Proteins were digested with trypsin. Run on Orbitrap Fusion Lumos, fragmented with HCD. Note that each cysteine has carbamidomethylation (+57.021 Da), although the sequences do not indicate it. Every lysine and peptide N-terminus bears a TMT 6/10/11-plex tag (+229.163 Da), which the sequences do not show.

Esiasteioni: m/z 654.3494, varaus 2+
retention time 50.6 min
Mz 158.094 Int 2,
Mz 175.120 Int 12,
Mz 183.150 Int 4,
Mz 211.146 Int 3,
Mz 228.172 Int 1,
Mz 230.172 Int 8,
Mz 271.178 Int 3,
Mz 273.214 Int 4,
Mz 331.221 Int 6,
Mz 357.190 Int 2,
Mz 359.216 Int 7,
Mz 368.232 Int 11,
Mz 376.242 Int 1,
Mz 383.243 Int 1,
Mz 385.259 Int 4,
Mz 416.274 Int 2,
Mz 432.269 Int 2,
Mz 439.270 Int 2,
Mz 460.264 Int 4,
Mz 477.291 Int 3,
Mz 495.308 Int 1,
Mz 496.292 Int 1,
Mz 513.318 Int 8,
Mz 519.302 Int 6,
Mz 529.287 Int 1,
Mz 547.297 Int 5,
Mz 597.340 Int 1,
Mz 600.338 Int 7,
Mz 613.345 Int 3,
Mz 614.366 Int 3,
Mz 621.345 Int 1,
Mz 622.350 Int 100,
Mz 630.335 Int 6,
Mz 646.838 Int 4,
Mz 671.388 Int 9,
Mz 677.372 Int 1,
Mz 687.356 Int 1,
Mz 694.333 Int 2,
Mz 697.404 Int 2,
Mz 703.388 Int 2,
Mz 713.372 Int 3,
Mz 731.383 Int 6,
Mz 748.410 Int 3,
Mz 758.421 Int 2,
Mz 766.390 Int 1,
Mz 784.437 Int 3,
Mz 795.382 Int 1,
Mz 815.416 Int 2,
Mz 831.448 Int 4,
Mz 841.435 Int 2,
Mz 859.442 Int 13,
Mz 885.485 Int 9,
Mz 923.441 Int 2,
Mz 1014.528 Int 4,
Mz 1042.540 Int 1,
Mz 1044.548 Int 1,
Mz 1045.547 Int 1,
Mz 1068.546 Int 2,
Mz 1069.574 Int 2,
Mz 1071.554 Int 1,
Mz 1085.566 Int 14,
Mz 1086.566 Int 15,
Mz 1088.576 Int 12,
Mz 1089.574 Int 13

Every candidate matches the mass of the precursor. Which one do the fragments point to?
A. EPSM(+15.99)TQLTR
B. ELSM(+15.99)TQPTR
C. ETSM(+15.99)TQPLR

Best fit: C

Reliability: high
Annotated peaks: {"prec-CH4SO 2+": 622.350, "b6-CH4SO": 859.442, "y1": 175.120, "y3-NH3": 368.232, "y8-CH4SO": 885.485, "y4": 513.318, "tag ion": 230.172, "b1": 359.216, "a3": 519.302, "b4-CH4SO": 630.335, "a1": 331.221, "b5-CH4SO": 731.383, "b3": 547.297, "y3": 385.259, "b2": 460.264, "y7-CH4SO": 784.437, "y5": 614.366, "y2-NH3": 271.178, "b6": 923.441, "y1-NH3": 158.094, "b8-CH4SO": 1069.574, "a2": 432.269, "b4": 694.333, "y6-CH4SO": 697.404, "b3-H2O": 529.287, "y4-NH3": 496.292, "b5": 795.382, "y5-NH3": 597.340, "y4-H2O": 495.308}